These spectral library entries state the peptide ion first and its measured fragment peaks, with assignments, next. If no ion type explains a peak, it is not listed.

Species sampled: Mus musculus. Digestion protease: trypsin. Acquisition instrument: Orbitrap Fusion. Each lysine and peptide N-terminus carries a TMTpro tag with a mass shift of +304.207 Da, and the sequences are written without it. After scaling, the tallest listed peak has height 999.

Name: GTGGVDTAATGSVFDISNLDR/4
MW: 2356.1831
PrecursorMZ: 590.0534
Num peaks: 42
120.081 438 Imm-F
145.098 53 int TA-28
158.093 38 y1-17
159.077 47 int TG
173.093 92 int TA
175.120 360 y1
199.072 185 int DT-18
201.124 115 int IS
202.083 95 int SN
215.104 38 int VD
217.083 68 int DT
228.099 92 int TGS-18
235.109 45 int FD-28
246.110 38 int TGS
263.104 76 int FD
273.121 70 y2-17
290.147 77 y2
305.216 39 cleaved tag
362.237 69 b1
403.232 87 y3
463.285 101 b2
500.248 68 y4-17
517.275 213 y4
520.307 193 b3
549.334 60 a4
577.328 999 b4
587.281 44 y5-17
604.307 687 y5
648.402 116 a5
676.397 372 b5
717.391 363 y6
791.424 310 b6
832.418 345 y7
874.461 90 b7-18
892.472 75 b7
945.499 40 b8-18
963.508 77 b8
979.486 354 y8
1034.546 41 b9
1078.556 68 y9
1165.586 38 y10
1222.607 70 y11
Est. probability: 99%

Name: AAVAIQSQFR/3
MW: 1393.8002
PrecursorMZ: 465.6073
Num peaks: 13
158.093 107 y1-17
175.120 247 y1
305.162 165 y2-17
376.253 393 b1
447.290 999 b2
537.280 309 y4
546.359 932 b3
617.396 662 b4
647.327 192 y5-18
648.314 131 y5-17
665.340 438 y5
778.423 83 y6
849.465 137 y7
Est. probability: 99%

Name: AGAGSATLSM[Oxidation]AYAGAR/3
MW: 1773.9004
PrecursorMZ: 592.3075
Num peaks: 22
175.119 185 y1
286.152 85 y3-17
303.179 151 y3
374.216 341 y4
376.253 153 b1
433.274 153 b2
504.312 147 b3
537.280 238 y5
561.334 290 b4
608.317 499 y6
630.355 378 b5-18
648.365 676 b5
691.355 312 y7-64
701.392 165 b6-18
719.403 371 b6
755.354 126 y7
778.387 999 y8-64
802.442 405 b7-18
820.451 219 b7
842.385 258 y8
891.471 243 y9-64
955.468 124 y9
Est. probability: 99%

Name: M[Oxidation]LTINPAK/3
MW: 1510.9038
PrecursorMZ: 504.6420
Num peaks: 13
301.696 221 y3-17^2
305.215 440 cleaved tag
310.210 328 y3^2
451.322 820 y1
452.251 999 b1
501.338 173 b2-64
522.359 944 y2
565.335 502 b2
602.385 317 y3-17
619.412 763 y3
648.374 206 b3-18
666.383 452 b3
779.465 145 b4
Est. probability: 99%

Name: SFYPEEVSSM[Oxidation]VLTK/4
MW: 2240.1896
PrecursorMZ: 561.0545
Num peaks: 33
120.081 47 Imm-F
136.076 903 Imm-Y
199.108 165 int PE-28
217.065 39 int SM[Oxidation]-18
227.103 330 int PE
235.075 74 int SM[Oxidation]
259.093 43 int EE
304.097 66 int SSM[Oxidation]-18
305.215 145 cleaved tag
322.108 71 int SSM[Oxidation]
324.225 35 y3-18^2
338.135 41 int PEE-18
356.146 415 int PEE
364.253 55 a1
392.248 500 b1
421.176 68 int VSSM[Oxidation]
451.321 394 y1
455.215 81 int PEEV
511.321 237 a2
521.306 127 b2-18
534.358 73 y2-18
539.316 979 b2
542.250 39 int PEEVS
552.369 846 y2
629.279 39 int PEEVSS
647.443 243 y3-18
665.453 258 y3
674.384 305 a3
702.379 999 b3
746.510 77 y4-18
764.521 100 y4
928.474 165 b5
1057.517 194 b6
Est. probability: 99%

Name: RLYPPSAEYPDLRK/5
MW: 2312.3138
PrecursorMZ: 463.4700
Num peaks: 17
136.076 999 Imm-Y
213.088 87 int PD
231.162 225 b1^2
295.702 66 y2-17^2
305.215 131 cleaved tag
360.757 712 y3^2
369.236 838 b3^2
417.763 249 b4^2
451.322 143 y1
466.290 153 b5^2
466.797 338 y5^2
500.800 354 b6-18^2
509.806 258 b6^2
545.324 142 b7^2
548.330 160 y6^2
609.845 350 b8^2
720.444 145 b3-17
Est. probability: 99%